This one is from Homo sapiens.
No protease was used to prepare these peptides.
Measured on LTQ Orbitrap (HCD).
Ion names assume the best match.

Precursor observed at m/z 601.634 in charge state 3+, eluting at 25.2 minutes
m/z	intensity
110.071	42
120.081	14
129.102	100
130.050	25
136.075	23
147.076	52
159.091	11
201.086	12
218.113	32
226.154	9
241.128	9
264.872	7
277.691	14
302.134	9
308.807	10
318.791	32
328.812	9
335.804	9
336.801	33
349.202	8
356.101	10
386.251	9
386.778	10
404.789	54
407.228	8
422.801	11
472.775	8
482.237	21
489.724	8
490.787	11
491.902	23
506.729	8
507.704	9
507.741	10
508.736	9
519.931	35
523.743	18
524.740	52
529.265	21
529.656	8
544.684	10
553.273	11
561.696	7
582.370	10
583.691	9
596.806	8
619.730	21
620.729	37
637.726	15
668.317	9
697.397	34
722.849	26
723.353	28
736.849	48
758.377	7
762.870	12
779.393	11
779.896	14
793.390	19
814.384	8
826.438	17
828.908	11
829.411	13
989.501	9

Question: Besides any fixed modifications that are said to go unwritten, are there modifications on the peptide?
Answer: Modifications to report: none.

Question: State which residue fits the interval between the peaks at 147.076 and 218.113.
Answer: A gap of 71.037 fits alanine (A), residue mass 71.037.

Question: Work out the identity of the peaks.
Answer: y1 (147.076); y2 (218.113); y7 (814.384); b3 (386.251); b5 (582.370); b6 (697.397); b6 2+ (349.202); b7 (826.438); b8 (989.501); b11 2+ (668.317); b12 2+ (736.849); b13 2+ (793.390); b14 2+ (828.908); y1-NH3 (130.050); y2-NH3 (201.086); b2-NH3 (241.128); internal DCH (356.101); imm H (110.071); imm Y (136.075); b14 2+ iso1 (829.411)

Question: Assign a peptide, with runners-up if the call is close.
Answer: TRKPVDEYKDCHLAQ
Assignment confidence: high, 99%
Other candidates: none close

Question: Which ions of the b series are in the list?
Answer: b3, b5, b6, b7, b8, b11, b12, b13 and b14.

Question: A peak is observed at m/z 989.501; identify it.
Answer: The ion b8 accounts for m/z 989.501: the first 8 residues (TRKPVDEY), charge 1+.

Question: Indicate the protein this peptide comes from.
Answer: Serotransferrin (TF, P02787), residues 250 to 264.

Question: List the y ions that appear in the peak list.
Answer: y1, y2 and y7.